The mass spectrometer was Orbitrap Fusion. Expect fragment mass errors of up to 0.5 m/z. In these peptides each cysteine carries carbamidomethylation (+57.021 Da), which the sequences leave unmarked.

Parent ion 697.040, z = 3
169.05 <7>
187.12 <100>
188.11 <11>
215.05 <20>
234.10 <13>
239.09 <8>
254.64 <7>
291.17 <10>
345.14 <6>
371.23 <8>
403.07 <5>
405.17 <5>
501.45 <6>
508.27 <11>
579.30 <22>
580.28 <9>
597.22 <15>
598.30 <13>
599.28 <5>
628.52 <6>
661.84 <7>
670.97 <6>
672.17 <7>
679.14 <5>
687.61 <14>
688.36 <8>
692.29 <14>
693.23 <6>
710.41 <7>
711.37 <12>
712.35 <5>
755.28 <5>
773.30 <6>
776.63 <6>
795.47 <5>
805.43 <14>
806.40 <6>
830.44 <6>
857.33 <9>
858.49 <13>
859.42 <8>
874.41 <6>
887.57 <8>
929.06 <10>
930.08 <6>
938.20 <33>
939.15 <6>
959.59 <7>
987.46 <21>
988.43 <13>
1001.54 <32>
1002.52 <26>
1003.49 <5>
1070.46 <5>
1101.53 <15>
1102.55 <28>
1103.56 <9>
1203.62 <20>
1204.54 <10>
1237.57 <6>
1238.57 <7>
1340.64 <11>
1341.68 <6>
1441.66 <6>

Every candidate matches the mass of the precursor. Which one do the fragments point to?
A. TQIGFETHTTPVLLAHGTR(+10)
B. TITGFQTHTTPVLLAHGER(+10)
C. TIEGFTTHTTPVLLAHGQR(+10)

TITGFQTHTTPVLLAHGER(+10), labeled B. A count of matched b and y ions gives 4 for A, 19 for B and 6 for C.

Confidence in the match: high, 99%
Fragment matches: 187.12: a2, 215.05: b2, 254.64: y4²⁺, 345.14: a4, 371.23: y3, 501.45: y9²⁺, 508.27: y4, 579.30: y5, 580.28: y5 13C, 661.84: y12-H2O²⁺, 670.97: y12²⁺, 692.29: y6, 693.23: y6 13C, 805.43: y7, 806.40: y7 13C, 887.57: y16²⁺, 929.06: y17-H2O²⁺, 938.20: y17²⁺, 987.46: b9, 988.43: b9 13C, 1001.54: y9, 1070.46: b10-H2O, 1102.55: y10, 1103.56: y10 13C, 1203.62: y11, 1204.54: y11 13C, 1340.64: y12, 1341.68: y12 13C, 1441.66: y13